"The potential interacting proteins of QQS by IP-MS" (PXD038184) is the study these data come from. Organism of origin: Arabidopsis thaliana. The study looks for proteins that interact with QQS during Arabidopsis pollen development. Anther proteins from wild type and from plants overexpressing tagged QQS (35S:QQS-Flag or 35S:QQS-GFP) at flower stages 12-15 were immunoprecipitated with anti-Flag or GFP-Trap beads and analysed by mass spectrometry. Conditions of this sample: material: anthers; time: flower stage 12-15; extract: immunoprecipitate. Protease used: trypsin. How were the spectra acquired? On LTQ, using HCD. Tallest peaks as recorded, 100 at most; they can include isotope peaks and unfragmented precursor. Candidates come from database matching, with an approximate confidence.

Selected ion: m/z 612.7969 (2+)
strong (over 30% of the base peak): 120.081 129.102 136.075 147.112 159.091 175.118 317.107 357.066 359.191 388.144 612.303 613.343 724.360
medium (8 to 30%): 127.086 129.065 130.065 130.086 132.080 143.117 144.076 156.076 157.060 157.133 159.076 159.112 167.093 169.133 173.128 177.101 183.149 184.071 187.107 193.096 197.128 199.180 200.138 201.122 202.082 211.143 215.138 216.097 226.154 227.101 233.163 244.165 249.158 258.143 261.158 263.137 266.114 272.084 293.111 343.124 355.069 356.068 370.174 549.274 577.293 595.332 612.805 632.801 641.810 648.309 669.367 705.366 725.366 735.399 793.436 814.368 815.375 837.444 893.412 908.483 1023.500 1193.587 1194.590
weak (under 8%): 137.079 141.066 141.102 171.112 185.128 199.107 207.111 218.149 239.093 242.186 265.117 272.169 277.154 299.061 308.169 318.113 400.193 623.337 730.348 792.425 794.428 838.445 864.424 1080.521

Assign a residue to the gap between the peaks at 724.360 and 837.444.
The separation is 113.084, consistent with leucine or isoleucine (L/I) at residue mass 113.084.

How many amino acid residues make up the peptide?
Peptide length = 11 residues.

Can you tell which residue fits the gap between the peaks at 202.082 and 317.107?
The distance between the peaks is 115.025, which fits the residue mass of aspartate (D), 115.027.

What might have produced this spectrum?
[Carbamidomethyl]-SGDAIFSSIDR
Assignment confidence: 0.85

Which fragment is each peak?
175.118 y1+
577.293 y5+
724.360 y6+
837.444 y7+
908.483 y8+
1023.500 y9+
1080.521 y10+
202.082 b2+
317.107 b3+
388.144 b4+
184.071 b2-H2O+
120.081 immonium F
318.113 b3+ isotope
725.366 y6+ isotope
838.445 y7+ isotope

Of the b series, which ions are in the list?
b2, b3 and b4.

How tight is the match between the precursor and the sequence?
Since the calculated m/z is 612.7964, the error works out to +0.8 ppm.

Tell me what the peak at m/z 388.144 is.
That's b4+ at m/z 388.144, in other words the first 4 residues (SGDA), charge 1+.